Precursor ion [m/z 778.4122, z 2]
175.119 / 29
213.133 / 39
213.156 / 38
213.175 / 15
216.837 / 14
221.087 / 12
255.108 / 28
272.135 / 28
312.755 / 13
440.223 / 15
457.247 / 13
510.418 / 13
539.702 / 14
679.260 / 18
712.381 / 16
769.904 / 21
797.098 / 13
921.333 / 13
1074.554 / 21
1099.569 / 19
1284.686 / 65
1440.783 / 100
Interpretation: DRPLTASSSLAPGQR
Certainty: fairly confident, 90%
Close rivals: none close
Bonds covered: 5 of 14
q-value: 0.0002
From protein: Retinoic acid-induced protein 1 (RAI1, Q7Z5J4)
Protein positions: 248-262
Taxon: Homo sapiens
Neutral mass: 1554.810 Da
Residues the ladder does not order: P3-L4, T5-A11, P12-Q14
Annotation: 175.119 -> y1; 255.108 -> b2-NH3; 272.135 -> b2; 440.223 -> y4-NH3; 457.247 -> y4; 712.381 -> y14-NH3²⁺; 769.904 -> precursor-NH3²⁺; 1074.554 -> y11; 1099.569 -> b11; 1284.686 -> y13; 1440.783 -> y14

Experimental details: Source species: Homo sapiens. The sample was digested using trypsin. Instrument used: Q Exactive HF. The software merged each recognised isotope cluster into one peak at charge 1.